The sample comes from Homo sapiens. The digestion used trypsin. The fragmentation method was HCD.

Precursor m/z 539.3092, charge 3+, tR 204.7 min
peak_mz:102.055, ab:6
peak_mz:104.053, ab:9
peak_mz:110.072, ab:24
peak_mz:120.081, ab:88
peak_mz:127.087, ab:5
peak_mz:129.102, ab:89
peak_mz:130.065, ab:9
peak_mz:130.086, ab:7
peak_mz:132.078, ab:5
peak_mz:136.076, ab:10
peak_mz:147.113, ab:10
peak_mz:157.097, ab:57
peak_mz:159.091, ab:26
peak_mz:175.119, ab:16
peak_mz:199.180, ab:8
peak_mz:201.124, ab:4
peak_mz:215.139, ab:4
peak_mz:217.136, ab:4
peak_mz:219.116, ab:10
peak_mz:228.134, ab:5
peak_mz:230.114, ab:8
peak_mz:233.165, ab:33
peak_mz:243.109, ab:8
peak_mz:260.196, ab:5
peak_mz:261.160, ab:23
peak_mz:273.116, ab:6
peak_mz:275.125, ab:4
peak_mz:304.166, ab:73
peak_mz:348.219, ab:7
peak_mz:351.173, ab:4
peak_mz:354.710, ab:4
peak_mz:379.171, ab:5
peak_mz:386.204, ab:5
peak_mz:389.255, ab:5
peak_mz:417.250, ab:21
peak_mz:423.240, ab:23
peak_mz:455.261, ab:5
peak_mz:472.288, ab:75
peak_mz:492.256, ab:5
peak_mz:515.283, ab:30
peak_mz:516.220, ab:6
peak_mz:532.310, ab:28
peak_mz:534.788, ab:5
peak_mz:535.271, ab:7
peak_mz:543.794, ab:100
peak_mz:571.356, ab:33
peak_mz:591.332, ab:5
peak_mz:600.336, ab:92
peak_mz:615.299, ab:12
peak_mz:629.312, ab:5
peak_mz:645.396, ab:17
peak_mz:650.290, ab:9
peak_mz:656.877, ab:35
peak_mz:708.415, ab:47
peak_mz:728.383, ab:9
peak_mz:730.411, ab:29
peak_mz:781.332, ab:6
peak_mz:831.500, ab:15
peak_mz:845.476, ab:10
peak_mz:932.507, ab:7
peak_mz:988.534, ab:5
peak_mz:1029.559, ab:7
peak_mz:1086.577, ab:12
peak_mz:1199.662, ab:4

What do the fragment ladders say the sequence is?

Neutral mass 1614.906 Da (precursor m/z 539.3092, 3+).

Stepping through the y ions from the C-terminus, beginning from water plus a proton (19.018):
y1 175.119: +156.101 = R
y ion 472.288: +297.169 = a gap, left open
y ion 571.356: +99.068 = V
y ion 708.415: +137.059 = H
y ion 845.476: +137.061 = H
y ion 932.507: +87.031 = S
y ion 1029.559: +97.052 = P
y ion 1086.577: +57.018 = G
y ion 1199.662: +113.085 = L/I
Remaining mass between the last y ion and MH+: 416.25 = a gap, left open

From the N-terminus, the b series, with one proton (1.007) as its origin:
b ion 157.097: +156.090 = tentatively R, or G + V, order unknown
b ion 304.166: +147.069 = F
b ion 417.250: +113.084 = L/I

So far the sequence reads {156.090}FLLGPSHHV{297.169}R, with masses in place of the unread parts. Read L as L or I.

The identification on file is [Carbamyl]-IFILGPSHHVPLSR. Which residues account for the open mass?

The gap of 156.090 is [Carbamyl]-I, calculated 156.090.
The gap of 297.169 is PLS, calculated 297.169.
Its calculated mass is 1614.899 Da, and the precursor gives 1614.906.

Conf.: almost certain
Fragment annotation: 175.12 is y1, 472.29 is y4, 571.36 is y5, 708.42 is y6, 354.71 is y6++, 845.48 is y7, 423.24 is y7++, 932.51 is y8, 1029.56 is y9, 515.28 is y9++, 1086.58 is y10, 543.79 is y10++, 1199.66 is y11, 600.34 is y11++, 656.88 is y12++, 730.41 is y13++, 157.10 is b1, 304.17 is b2, 417.25 is b3, 455.26 is y4-NH3, 228.13 is y4-NH3++, 534.79 is y10-H2O++, 591.33 is y11-H2O++, 129.10 is a1, 389.26 is a3, 201.12 is internal LS, 233.17 is internal FI-CO, 261.16 is internal FI, 275.13 is internal HH, 379.17 is internal GPSH, 110.07 is imm. H, 120.08 is imm. F